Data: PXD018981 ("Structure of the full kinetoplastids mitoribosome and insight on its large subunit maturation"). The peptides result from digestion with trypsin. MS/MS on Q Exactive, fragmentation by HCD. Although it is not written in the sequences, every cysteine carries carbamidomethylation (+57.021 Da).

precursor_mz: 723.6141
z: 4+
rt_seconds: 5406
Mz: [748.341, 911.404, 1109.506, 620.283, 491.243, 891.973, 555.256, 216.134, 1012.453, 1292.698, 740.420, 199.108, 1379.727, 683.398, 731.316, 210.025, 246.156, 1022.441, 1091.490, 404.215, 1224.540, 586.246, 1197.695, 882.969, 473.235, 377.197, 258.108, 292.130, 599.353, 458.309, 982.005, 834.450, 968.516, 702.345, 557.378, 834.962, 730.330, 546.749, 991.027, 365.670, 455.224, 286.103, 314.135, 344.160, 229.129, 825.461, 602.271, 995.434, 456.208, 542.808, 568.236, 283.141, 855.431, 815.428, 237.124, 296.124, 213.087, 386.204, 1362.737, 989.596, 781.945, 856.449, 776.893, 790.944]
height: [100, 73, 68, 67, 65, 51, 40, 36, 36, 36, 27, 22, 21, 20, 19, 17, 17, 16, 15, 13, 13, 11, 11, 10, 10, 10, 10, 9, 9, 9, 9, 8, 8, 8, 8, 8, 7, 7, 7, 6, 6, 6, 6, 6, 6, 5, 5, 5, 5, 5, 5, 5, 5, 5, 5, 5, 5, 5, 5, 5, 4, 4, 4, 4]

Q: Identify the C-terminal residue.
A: Arginine [R].

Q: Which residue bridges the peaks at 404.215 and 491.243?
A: Gap 87.028: serine (S), residue mass 87.032.

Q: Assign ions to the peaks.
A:
y2 +AR 246.16
y3 +M 377.20
y5 +EN 620.28
y6 +Q 748.34
y7 +Y 911.40
y7²⁺ 456.21
y8 +T 1012.45
y9 +P 1109.51
y9²⁺ 555.26
y10 +D 1224.54
b4 404.22
b5 +S 491.24
b7 +PN 702.35
b8 +I 815.43
b10²⁺ +LR 542.81
b11 +L 1197.70
b11²⁺ 599.35
b13²⁺ +PA 683.40
b14²⁺ +N 740.42
b15²⁺ +T 790.94
b17²⁺ +SD 891.97
b19²⁺ +PT 991.03
y2-NH3 229.13
y5-H2O 602.27
y6-H2O 730.33
y6-NH3 731.32
y6-H2O²⁺ 365.67
y8-NH3 995.43
y9-H2O 1091.49
y9-NH3²⁺ 546.75
b3-H2O 258.11
b4-H2O 386.20
b5-H2O 473.24
b5-H2O²⁺ 237.12
b15-H2O²⁺ 781.95
b16-H2O²⁺ 825.46
b17-H2O²⁺ 882.97
int PT 199.11
int DP 213.09
int SK 216.13
int PAN 283.14
int YQ 292.13
int DPT-H2O 296.12
int DPT 314.14
int PANTSD 586.25

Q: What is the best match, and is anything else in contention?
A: STSKSPNILRLPANTSDPTYQENMAR (99%)

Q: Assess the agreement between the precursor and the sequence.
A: Referenced to the computed m/z of 723.6134, the error is +1.0 ppm.